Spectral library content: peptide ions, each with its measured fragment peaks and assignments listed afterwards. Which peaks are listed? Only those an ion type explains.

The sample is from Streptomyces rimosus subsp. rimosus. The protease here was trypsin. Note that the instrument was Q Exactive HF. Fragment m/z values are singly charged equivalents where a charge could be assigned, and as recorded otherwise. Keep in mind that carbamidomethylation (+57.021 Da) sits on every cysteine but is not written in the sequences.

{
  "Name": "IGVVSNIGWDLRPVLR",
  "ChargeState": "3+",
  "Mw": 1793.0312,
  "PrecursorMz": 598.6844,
  "mzs": [143.118, 158.092, 159.091, 171.113, 175.119, 270.181, 414.233, 753.512, 1111.645, 1338.781, 1425.802, 1524.866, 1680.956],
  "intensities": [19, 14, 21, 30, 59, 29, 12, 42, 20, 17, 100, 97, 76],
  "annotation": ["a2", "y1-NH3", "immonium W", "b2", "y1", "b3", "internal VSNI", "y6", "y9", "y11", "y12", "y13", "y15"]
}
ID confidence: 99%

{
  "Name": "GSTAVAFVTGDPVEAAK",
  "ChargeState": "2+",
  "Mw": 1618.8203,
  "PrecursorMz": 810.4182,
  "mzs": [120.081, 129.103, 147.113, 155.082, 169.134, 171.113, 173.093, 197.129, 228.099, 246.110, 272.161, 289.152, 289.188, 299.136, 317.147, 326.172, 397.210, 398.205, 416.216, 418.232, 468.245, 469.244, 487.255, 614.354, 616.306, 634.325, 729.377, 786.401, 887.450, 986.519, 1133.589, 1204.625, 1303.693],
  "intensities": [14, 9, 8, 8, 5, 7, 9, 6, 21, 6, 7, 6, 11, 35, 31, 15, 10, 14, 12, 19, 7, 10, 9, 100, 10, 8, 9, 35, 61, 43, 49, 57, 10],
  "annotation": ["immonium F", "y1-H2O", "y1", "internal TA-H2O", "internal PV-CO", "internal AV", "internal TA", "internal PV", "b3-H2O", "b3", "y3-NH3", "a4", "y3", "b4-H2O", "b4", "internal PVE", "internal PVEA", "b5-H2O", "b5", "y4", "internal PVEAA", "b6-H2O", "b6", "y6", "b7-H2O", "b7", "y7", "y8", "y9", "y10", "y11", "y12", "y13"]
}
ID confidence: 99%

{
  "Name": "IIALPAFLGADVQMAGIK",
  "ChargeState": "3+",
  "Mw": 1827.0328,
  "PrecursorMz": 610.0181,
  "mzs": [129.065, 129.102, 130.086, 141.102, 147.112, 169.098, 171.113, 183.148, 187.071, 199.181, 211.144, 227.176, 228.134, 244.092, 261.159, 282.181, 298.213, 316.167, 317.218, 343.161, 353.219, 357.177, 383.301, 388.255, 411.297, 429.251, 519.297, 579.388, 630.333, 647.357, 726.454, 746.424, 861.456, 932.483, 989.509, 1102.593],
  "intensities": [12, 24, 13, 20, 21, 54, 18, 10, 10, 83, 18, 60, 13, 16, 8, 24, 92, 76, 15, 20, 16, 10, 10, 31, 28, 30, 50, 24, 33, 57, 28, 47, 29, 28, 100, 20],
  "annotation": ["internal GA", "y1-H2O", "y1-NH3", "internal PA-CO", "y1", "internal PA", "internal LG", "internal LP-CO", "internal AD", "a2", "internal LP", "b2", "internal VQ", "internal GAD", "internal FL", "internal ALP", "b3", "internal PAF", "y3", "internal DVQ", "internal ALPA", "internal LGAD", "a4", "y4", "b4", "internal LPAF", "y5", "b6", "y6-NH3", "y6", "b7", "y7", "y8", "y9", "y10", "y11"]
}
ID confidence: 99%